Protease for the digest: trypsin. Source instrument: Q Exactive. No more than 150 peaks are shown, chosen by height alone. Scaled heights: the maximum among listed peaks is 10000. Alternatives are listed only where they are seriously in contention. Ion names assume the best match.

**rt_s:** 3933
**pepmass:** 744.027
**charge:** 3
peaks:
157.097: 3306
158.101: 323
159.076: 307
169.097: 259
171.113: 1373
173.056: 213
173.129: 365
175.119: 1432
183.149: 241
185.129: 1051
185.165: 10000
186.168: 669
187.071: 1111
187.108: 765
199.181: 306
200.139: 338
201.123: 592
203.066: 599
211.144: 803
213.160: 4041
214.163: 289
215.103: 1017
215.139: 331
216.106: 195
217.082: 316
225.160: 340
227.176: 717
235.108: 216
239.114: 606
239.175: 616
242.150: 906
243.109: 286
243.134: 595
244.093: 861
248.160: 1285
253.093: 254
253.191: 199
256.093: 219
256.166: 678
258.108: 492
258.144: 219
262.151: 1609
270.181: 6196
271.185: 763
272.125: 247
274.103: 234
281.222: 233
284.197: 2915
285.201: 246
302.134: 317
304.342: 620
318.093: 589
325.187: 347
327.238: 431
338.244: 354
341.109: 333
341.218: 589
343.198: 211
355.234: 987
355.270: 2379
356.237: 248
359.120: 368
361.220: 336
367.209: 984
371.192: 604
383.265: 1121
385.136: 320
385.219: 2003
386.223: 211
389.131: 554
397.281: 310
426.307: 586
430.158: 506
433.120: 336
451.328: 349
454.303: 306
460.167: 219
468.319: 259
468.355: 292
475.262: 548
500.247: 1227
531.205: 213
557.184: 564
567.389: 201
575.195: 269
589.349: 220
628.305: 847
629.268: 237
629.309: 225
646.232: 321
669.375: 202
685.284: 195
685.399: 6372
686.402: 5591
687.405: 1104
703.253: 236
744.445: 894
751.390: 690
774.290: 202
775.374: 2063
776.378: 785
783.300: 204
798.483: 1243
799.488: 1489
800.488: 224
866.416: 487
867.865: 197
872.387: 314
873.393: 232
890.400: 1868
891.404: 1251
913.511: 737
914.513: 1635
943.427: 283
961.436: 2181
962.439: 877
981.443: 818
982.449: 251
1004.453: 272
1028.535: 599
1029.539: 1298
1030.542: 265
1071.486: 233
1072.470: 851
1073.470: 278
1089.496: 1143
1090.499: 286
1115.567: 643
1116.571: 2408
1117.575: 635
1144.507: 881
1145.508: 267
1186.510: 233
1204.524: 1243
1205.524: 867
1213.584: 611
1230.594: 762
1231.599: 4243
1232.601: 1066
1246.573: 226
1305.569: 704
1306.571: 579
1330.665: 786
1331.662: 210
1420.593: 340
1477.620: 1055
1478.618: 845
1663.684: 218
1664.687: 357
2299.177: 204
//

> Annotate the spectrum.
a2 at 185.165 | a2 isotope at 186.168 | b2 at 213.160 | b2 isotope at 214.163 | int LAG at 242.150 | int GEG at 244.093 | y2 at 248.160 | int GDT-H2O at 256.093 | int AGE at 258.108 | b3 at 270.181 | b3 isotope at 271.185 | int GDT at 274.103 | int GLL at 284.197 | int GLL isotope at 285.201 | int GLLA at 355.234 | a4 at 355.270 | int GLLA isotope at 356.237 | int GEGD at 359.120 | y3-H2O at 367.209 | int LAGE at 371.192 | b4 at 383.265 | y3 at 385.219 | y3 isotope at 386.223 | int GDTD at 389.131 | int DQAD at 430.158 | int DTDQ at 460.167 | y4 at 500.247 | b6 at 567.389 | y5 at 628.305 | y5 isotope at 629.309 | y6 at 775.374 | y6 isotope at 776.378 | y16++ at 867.865 | y7-H2O at 872.387 | y7-H2O isotope at 873.393 | y7 at 890.400 | y7 isotope at 891.404 | y8-H2O at 943.427 | y8 at 961.436 | y8 isotope at 962.439 | y9-H2O at 1071.486 | y9-NH3 at 1072.470 | y9-NH3 isotope at 1073.470 | y9 at 1089.496 | y9 isotope at 1090.499 | y10-H2O at 1186.510 | y10 at 1204.524 | y10 isotope at 1205.524 | y11 at 1305.569 | y11 isotope at 1306.571 | y12 at 1420.593 | y13 at 1477.620 | y13 isotope at 1478.618 | y15 at 1663.684 | y15 isotope at 1664.687

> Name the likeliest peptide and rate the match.
LVGLLAGEGDTDQADFQDHTK, near certain

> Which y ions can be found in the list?
y2, y3, y4, y5, y6, y7, y8, y9, y10, y11, y12, y13, y15 and y16.

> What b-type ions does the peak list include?
b2, b3, b4 and b6.

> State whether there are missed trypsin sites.
It has none.